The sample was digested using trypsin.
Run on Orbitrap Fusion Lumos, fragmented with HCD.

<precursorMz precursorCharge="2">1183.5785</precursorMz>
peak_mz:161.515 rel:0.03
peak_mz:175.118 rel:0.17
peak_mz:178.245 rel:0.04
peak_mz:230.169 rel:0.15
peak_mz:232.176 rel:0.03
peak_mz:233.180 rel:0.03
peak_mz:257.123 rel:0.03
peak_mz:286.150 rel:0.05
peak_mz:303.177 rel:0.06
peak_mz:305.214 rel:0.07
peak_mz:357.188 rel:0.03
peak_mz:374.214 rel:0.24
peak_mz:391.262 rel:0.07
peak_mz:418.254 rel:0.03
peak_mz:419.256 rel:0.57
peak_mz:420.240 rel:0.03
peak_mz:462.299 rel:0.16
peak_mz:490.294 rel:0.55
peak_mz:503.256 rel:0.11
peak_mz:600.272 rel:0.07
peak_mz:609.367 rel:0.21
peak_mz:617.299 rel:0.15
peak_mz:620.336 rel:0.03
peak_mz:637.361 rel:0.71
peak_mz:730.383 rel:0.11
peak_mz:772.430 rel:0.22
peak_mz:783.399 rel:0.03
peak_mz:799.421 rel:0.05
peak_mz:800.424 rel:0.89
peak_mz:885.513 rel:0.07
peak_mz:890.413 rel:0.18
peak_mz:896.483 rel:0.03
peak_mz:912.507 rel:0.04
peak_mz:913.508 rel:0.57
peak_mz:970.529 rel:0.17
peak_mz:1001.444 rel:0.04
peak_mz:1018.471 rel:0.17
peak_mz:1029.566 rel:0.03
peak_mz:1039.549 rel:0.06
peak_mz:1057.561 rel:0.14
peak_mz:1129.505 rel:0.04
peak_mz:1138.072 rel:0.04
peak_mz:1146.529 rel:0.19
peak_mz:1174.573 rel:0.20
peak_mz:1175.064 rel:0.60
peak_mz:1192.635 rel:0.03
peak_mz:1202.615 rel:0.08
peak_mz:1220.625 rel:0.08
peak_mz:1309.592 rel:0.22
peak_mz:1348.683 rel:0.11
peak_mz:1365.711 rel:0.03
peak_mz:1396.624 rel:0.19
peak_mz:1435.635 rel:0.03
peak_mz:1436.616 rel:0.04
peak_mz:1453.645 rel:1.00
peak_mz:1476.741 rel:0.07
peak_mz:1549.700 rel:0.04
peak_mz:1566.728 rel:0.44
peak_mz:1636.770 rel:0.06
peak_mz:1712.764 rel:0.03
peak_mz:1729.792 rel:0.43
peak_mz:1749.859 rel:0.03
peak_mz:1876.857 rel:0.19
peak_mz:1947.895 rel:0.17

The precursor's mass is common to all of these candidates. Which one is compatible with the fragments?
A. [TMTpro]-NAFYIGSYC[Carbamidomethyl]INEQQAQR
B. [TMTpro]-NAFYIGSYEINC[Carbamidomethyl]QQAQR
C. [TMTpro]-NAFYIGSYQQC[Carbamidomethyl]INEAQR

Final answer: C, [TMTpro]-NAFYIGSYQQC[Carbamidomethyl]INEAQR. b and y ions that find a matching peak: 19 for A, 19 for B and 28 for C.

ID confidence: 0.99
Assigned peaks: 175.118 [y1], 303.177 [y2], 374.214 [y3], 503.256 [y4], 617.299 [y5], 730.383 [y6], 890.413 [y7], 1018.471 [y8], 1146.529 [y9], 1309.592 [y10], 1396.624 [y11], 1453.645 [y12], 1566.728 [y13], 1729.792 [y14], 1876.857 [y15], 1947.895 [y16], 419.256 [b1], 490.294 [b2], 637.361 [b3], 800.424 [b4], 913.508 [b5], 970.529 [b6], 1057.561 [b7], 1220.625 [b8], 1348.683 [b9], 1476.741 [b10], 1636.770 [b11], 1749.859 [b12], 286.150 [y2-NH3], 357.188 [y3-NH3], 600.272 [y5-NH3], 1001.444 [y8-NH3], 1129.505 [y9-NH3], 1435.635 [y12-H2O], 1436.616 [y12-NH3], 1549.700 [y13-NH3], 1712.764 [y14-NH3], 620.336 [b3-NH3], 783.399 [b4-NH3], 896.483 [b5-NH3], 1039.549 [b7-H2O], 1202.615 [b8-H2O], 391.262 [a1], 462.299 [a2], 609.367 [a3], 772.430 [a4], 885.513 [a5], 1029.566 [a7], 1192.635 [a8], 1174.573 [parent-H2O²⁺], 1175.064 [parent-NH3²⁺], 257.123 [QQ internal], 305.214 [tag ion]